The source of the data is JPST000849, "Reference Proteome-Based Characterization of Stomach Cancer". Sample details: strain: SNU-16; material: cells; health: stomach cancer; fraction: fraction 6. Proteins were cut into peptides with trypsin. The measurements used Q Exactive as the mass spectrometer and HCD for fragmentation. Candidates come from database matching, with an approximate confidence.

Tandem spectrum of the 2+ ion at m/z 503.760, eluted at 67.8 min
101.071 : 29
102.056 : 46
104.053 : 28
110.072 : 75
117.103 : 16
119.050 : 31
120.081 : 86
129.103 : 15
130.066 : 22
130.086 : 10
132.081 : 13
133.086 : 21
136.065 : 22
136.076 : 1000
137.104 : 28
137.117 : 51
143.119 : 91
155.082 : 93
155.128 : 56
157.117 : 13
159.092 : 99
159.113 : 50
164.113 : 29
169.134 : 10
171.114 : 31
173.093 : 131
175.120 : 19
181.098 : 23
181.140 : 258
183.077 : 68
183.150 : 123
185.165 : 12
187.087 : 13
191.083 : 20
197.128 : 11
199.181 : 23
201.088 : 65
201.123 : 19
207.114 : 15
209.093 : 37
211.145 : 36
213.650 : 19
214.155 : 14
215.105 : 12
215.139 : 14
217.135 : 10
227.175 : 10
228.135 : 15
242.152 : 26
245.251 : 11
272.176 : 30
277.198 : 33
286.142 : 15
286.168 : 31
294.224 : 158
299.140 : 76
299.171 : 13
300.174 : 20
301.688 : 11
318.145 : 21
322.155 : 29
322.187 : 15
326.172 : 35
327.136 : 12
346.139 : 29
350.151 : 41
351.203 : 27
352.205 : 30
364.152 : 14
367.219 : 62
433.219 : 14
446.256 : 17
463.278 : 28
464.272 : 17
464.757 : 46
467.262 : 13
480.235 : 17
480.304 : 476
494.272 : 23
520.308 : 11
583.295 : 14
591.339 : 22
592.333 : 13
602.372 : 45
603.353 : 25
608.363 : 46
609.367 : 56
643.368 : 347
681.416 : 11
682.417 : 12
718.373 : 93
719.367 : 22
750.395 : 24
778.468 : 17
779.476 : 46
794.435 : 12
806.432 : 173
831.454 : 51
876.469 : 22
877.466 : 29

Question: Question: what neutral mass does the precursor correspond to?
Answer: By the relation M = (m/z − 1.00728) × 2, M is 1005.505 Da.

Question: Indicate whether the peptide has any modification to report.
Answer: Yes, it has a heavy SILAC label on R7.

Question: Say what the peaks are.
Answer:
102.056	a1
136.076	Y immonium
159.092	W immonium
164.113	y1-NH3
173.093	a2
181.140	y1
183.077	b2-H2O
201.088	b2
272.176	WL-CO internal
277.198	y2-NH3
294.224	y2
299.140	YY-CO internal
300.174	WL internal
322.155	YW-CO internal
322.187	y4(2+)
327.136	YY internal
346.139	b3-H2O
350.151	YW internal
364.152	b3
463.278	y3-NH3
480.304	y3
643.368	y4
806.432	y5
877.466	y6

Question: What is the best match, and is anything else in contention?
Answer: EAYYWLR(+6.02)
How sure: very high